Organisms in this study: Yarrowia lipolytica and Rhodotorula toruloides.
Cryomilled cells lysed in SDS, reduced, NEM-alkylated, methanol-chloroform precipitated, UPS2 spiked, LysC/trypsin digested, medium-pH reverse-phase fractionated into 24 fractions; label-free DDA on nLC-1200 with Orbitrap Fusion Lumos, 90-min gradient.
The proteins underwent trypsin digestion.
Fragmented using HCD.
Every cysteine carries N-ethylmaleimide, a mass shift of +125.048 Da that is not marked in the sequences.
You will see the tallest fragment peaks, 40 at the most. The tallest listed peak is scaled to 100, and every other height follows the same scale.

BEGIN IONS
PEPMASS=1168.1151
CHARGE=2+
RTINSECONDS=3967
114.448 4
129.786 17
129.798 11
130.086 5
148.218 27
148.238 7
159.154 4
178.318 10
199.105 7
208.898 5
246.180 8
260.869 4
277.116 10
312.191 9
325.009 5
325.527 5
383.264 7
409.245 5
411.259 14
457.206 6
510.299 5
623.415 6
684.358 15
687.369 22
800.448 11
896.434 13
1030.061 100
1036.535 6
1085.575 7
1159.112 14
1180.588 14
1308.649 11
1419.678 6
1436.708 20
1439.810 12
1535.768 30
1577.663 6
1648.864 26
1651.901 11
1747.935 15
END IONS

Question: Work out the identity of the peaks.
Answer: y2 +VK at 246.180, y3 +Y at 409.245, y4 +T at 510.299, y6 +SS at 684.358, y8 +PD at 896.434, y11 +GAR at 1180.588, y12 +Q at 1308.649, y13 +Q at 1436.708, y14 +V at 1535.768, y15 +I at 1648.864, y16 +V at 1747.935, y19++ +PTL at 1030.061, b2 +FE at 277.116, b6 at 687.369, b7 +I at 800.448, b13 at 1439.810, b15 +PD at 1651.901, y1-NH3 at 130.086, y13-NH3 at 1419.678, y20-H2O++ at 1085.575, b4-H2O at 457.206, b19-H2O++ at 1036.535, prec-H2O++ at 1159.112, internal PTL at 312.191, internal PTLV at 411.259, internal PTLVIV at 623.415

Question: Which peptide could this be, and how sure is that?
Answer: FEPTLVIVQQGARPDSSTYVK, probability 0.99

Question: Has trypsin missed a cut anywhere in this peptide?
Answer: No missed sites.